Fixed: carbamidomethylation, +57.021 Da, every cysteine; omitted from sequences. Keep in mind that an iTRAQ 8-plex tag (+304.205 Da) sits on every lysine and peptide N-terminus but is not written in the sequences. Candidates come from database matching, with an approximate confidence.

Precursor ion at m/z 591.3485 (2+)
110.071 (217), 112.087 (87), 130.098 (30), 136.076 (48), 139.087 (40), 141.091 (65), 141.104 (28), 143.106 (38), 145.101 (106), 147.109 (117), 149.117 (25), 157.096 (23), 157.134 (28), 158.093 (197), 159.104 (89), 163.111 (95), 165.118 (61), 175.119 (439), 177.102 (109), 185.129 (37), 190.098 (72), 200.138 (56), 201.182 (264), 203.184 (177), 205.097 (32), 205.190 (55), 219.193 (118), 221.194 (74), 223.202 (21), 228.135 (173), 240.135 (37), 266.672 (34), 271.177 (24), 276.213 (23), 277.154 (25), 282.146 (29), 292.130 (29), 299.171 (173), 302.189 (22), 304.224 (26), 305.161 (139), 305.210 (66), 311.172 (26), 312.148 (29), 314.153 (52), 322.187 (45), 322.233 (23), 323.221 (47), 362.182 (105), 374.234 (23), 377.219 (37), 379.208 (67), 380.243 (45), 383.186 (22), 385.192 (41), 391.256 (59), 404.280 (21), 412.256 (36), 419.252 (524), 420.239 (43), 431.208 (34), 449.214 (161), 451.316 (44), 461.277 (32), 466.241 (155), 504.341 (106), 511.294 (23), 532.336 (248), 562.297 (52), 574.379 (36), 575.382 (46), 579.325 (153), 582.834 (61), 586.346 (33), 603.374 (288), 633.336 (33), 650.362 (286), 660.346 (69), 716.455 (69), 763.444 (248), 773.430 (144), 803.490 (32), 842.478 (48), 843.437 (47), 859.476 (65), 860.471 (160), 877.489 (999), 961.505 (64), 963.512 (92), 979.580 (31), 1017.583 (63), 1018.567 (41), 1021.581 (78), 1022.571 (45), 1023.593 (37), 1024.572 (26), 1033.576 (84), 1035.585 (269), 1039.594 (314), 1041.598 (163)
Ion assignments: 112.087 -> immonium R-17 | 158.093 -> y1-17 | 175.119 -> y1 | 292.130 -> internal-SGF | 305.161 -> y2-17 | 305.210 -> intact tag | 322.187 -> y2 | 362.182 -> y3-17 | 379.208 -> y3 | 391.256 -> a1 | 419.252 -> b1 | 449.214 -> y4-17 | 466.241 -> y4 | 504.341 -> a2 | 532.336 -> b2 | 562.297 -> y5-17 | 575.382 -> a3 | 579.325 -> y5 | 582.834 -> parent-17^2 | 586.346 -> b3-17 | 603.374 -> b3 | 633.336 -> y6-17 | 650.362 -> y6 | 716.455 -> b4 | 763.444 -> y7 | 803.490 -> b5
Candidate: NLALSGFR (0.99)
PTMs: only the fixed ones
Molecular formula: C46[13C]7H88N15[15N]O14
Calculated mass: 1180.6871 Da
Error: -3.9 ppm
Explained intensity: 38%
Bond coverage: 7 of 7
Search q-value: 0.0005
Precursor neutral mass: 1180.682 Da
Order not shown by the fragments: none

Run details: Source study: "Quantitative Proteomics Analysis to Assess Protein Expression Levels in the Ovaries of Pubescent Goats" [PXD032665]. Biological source: Capra hircus. Recorded for this sample: strain: Anhui white goat; material: ovary; itraq mix: prepubertal and pubertal ovaries. The protein sample was treated with trypsin for digestion. The instrument in this experiment was Q Exactive HF.